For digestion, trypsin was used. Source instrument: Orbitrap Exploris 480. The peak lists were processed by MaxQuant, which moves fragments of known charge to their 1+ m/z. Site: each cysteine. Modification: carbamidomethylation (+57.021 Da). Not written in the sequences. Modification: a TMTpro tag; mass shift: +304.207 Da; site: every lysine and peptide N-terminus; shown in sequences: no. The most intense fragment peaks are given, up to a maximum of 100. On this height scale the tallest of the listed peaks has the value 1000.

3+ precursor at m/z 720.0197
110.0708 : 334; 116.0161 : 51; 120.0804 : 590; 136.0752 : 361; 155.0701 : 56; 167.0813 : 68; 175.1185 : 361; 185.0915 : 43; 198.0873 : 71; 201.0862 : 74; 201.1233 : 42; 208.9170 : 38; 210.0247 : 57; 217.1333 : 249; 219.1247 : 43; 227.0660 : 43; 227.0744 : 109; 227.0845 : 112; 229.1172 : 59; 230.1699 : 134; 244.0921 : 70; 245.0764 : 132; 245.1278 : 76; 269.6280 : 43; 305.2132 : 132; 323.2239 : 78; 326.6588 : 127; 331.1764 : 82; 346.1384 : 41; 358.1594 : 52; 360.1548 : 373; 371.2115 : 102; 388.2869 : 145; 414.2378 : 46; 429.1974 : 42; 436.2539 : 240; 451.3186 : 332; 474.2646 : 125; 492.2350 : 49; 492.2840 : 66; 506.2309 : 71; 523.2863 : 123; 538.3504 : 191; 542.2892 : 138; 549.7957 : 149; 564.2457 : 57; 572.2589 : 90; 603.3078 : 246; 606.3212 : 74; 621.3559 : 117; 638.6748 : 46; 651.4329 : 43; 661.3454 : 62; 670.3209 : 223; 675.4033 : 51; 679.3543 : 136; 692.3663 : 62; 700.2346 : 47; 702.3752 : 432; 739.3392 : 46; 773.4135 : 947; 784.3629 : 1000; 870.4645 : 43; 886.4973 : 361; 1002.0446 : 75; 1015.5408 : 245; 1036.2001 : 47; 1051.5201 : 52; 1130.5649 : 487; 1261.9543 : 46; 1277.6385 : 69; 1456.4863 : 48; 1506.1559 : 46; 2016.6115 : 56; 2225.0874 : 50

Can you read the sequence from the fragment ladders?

For precursor m/z 720.0197 and charge 3+: neutral mass 2157.037 Da.

y series, read from the C-terminus, starting from water plus a proton (19.018):
y1 175.1185: +156.1007 = R
y 474.2646: +299.1461 = maybe L/I + W; order not shown
y 603.3078: +129.0432 = E
y 702.3752: +99.0674 = V
y 773.4135: +71.0383 = A
y 886.4973: +113.0838 = L/I
y 1015.5408: +129.0435 = E
y 1130.5649: +115.0241 = D
y 1277.6385: +147.0736 = F
Mass difference, last y ion to MH+: 880.41 = residues left unassigned

b ladder, starting at 1.007 for a proton, read from the N-terminus:
b1 436.2539: +435.2466 = M with the terminal +304.21
b2 523.2863: +87.0324 = S
b3 670.3209: +147.0346 = M(+15.99)
b4 784.3629: +114.0420 = N

Joining the ladders at b 784.3629 and y 1277.6385: 97.05 = P

Partial sequence: MSM(ox)NPFDELAVE[299.1461]R. Each L may be isoleucine.

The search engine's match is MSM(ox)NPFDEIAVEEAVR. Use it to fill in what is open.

Gap 299.1461 -> EAV (299.148)
The whole peptide comes to 2157.041 Da, against 2157.037 measured.

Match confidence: high
Fragment ions: 175.1185 (y1) | 474.2646 (y4) | 603.3078 (y5) | 702.3752 (y6) | 773.4135 (y7) | 886.4973 (y8) | 1015.5408 (y9) | 1130.5649 (y10) | 1277.6385 (y11) | 436.2539 (b1) | 523.2863 (b2) | 670.3209 (b3) | 784.3629 (b4) | 606.3212 (b3-CH4SO) | 201.0862 (internal EA) | 201.1233 (internal VE-CO) | 217.1333 (internal PF-CO) | 227.0660 (internal DE-H2O) | 229.1172 (internal VE) | 245.0764 (internal DE) | 245.1278 (internal PF) | 358.1594 (internal DEI) | 360.1548 (internal PFD) | 429.1974 (internal DEIA) | 120.0804 (immonium F) | 305.2132 (tag ion)